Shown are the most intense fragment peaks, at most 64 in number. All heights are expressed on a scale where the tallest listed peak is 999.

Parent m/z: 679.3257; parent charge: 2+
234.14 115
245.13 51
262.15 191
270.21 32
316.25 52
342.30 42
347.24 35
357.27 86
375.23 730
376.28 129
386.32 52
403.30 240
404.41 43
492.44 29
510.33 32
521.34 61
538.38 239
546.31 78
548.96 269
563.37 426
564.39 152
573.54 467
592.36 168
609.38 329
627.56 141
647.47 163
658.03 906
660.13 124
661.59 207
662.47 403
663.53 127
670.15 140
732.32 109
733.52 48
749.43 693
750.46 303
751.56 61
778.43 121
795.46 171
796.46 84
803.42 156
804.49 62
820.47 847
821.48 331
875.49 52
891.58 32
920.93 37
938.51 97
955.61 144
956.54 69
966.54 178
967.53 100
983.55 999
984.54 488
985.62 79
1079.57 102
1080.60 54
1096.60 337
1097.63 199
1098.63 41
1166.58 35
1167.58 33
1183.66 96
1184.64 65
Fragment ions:
| m/z | ion |
|---|---|
| 403.30 | y3 +GK[+43.0058]R |
| 563.37 | y4 +C[+57.0215] |
| 749.43 | y5 +W |
| 820.47 | y6 +A |
| 983.55 | y7 +Y |
| 492.44 | y7++ |
| 1096.60 | y8 +L |
| 548.96 | y8++ |
| 262.15 | b2 +NF |
| 375.23 | b3 +L |
| 538.38 | b4 +Y |
| 609.38 | b5 +A |
| 795.46 | b6 +W |
| 955.61 | b7 +C[+57.0215] |
| 1183.66 | b9 +GK[+43.0058] |
| 386.32 | y3-NH3 |
| 546.31 | y4-NH3 |
| 732.32 | y5-NH3 |
| 803.42 | y6-NH3 |
| 966.54 | y7-NH3 |
| 1079.57 | y8-NH3 |
| 245.13 | b2-NH3 |
| 357.27 | b3-H2O |
| 521.34 | b4-NH3 |
| 778.43 | b6-NH3 |
| 938.51 | b7-NH3 |
| 1166.58 | b9-NH3 |
| 234.14 | a2 |
| 347.24 | a3 |
| 510.33 | a4 |
| 592.36 | b5-NH3 or b9++ |
| 376.28 | b3 isotope |
| 404.41 | y3 isotope |
| 564.39 | y4 isotope |
| 733.52 | y5-NH3 isotope |
| 750.46 | y5 isotope |
| 796.46 | b6 isotope |
| 804.49 | y6-NH3 isotope |
| 821.48 | y6 isotope |
| 956.54 | b7 isotope |
| 967.53 | y7-NH3 isotope |
| 984.54 | y7 isotope |
| 1080.60 | y8-NH3 isotope |
| 1097.63 | y8 isotope |
| 1184.64 | b9 isotope |
Assignment: NFLYAWC[+57.0215]GK[+43.0058]R - 0.90
Mods: carbamidomethylation on C7 and carbamylation on K9 | Theoretical neutral mass: 1356.6397 Da | Precursor mass error: -2.1 ppm | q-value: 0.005 | Residues the ladder does not order: N1-F2, G8-K9

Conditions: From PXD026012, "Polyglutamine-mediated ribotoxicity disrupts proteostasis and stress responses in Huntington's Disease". Species listed for the study: Homo sapiens and Mus musculus. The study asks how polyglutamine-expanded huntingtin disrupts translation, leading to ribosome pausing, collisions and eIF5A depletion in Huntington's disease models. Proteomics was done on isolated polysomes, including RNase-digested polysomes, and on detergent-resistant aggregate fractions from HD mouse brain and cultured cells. Sample details: method: CID, ion trap MS/MS peak list (MaxQuant). Digest: trypsin. Fragment m/z values are accurate only to about 0.5.